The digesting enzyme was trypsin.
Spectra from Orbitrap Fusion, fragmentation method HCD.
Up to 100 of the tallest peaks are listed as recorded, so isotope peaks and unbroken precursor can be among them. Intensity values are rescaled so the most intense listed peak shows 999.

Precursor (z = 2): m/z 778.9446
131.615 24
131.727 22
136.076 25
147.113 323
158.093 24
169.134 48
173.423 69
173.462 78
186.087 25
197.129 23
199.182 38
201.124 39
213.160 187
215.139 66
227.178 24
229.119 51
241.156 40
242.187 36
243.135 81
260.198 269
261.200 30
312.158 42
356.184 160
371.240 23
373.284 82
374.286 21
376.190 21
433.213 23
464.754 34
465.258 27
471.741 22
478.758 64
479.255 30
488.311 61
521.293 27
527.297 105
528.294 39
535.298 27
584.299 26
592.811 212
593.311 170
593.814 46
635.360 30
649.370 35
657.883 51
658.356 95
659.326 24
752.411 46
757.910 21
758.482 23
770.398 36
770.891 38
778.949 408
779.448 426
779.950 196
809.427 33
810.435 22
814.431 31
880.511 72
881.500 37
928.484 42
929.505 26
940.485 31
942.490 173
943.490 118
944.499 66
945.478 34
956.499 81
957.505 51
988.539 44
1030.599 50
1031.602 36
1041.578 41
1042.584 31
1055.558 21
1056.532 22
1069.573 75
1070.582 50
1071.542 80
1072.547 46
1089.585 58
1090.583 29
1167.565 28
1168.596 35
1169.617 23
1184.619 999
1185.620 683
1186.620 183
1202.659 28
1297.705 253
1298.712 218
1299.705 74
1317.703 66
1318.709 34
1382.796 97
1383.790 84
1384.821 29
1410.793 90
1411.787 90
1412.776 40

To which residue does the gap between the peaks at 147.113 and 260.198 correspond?
The gap comes to 113.085. The residue that fits is leucine or isoleucine (L/I), residue mass 113.084.

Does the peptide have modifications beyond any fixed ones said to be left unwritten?
Modifications to report: none.

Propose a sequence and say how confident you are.
IEQRPQGFLDIIK, 99%

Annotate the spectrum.
147.113 is y1 | 158.093 is int QG-28 | 186.087 is int QG | 199.182 is int II-28 | 201.124 is int LD-28 | 215.139 is a2 | 227.178 is int II | 229.119 is int LD | 242.187 is y2-18 | 243.135 is b2 | 260.198 is y2 | 261.200 is y2 isotope | 373.284 is y3 | 374.286 is y3 isotope | 376.190 is int FLD | 433.213 is int GFLD | 478.758 is b8^2+ | 488.311 is y4 | 527.297 is b4 | 535.298 is b9^2+ | 584.299 is b10-17^2+ | 592.811 is b10^2+ | 593.311 is b10^2+ isotope | 593.814 is b10^2+ 2nd isotope | 649.370 is y11-17^2+ | 657.883 is y11^2+ | 752.411 is b6 | 778.949 is precursor^2+ | 779.448 is precursor^2+ isotope | 779.950 is precursor^2+ 2nd isotope | 809.427 is b7 | 810.435 is b7 isotope | 956.499 is b8 | 957.505 is b8 isotope | 1030.599 is y9 | 1031.602 is y9 isotope | 1069.573 is b9 | 1070.582 is b9 isotope | 1184.619 is b10 | 1185.620 is b10 isotope | 1186.620 is b10 2nd isotope | 1297.705 is b11 | 1298.712 is b11 isotope | 1299.705 is b11 2nd isotope | 1382.796 is a12 | 1383.790 is a12 isotope | 1410.793 is b12 | 1411.787 is b12 isotope

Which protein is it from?
C4-dicarboxylate anaerobic carrier (HMPREF0397_1069, D5RCY4), residues 98 to 110.